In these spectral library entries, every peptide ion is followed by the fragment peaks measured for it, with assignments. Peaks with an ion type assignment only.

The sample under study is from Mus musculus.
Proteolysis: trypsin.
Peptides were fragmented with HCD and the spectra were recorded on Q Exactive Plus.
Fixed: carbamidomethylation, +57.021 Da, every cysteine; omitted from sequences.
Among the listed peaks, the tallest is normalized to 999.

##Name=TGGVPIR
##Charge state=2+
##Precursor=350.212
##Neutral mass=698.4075
598.3666 <47> = y6
541.3447 <37> = y5
385.2556 <86> = y3
288.2027 <37> = y2
216.0979 <56> = b3
175.1188 <359> = y1
159.0764 <46> = b2
158.0920 <46> = y1-NH3
112.0872 <37> = immonium R-NH3
86.0969 <999> = immonium L/I
74.0606 <153> = a1
72.0814 <328> = immonium V
70.0657 <203> = immonium P
END
Estimated confidence: high, 99%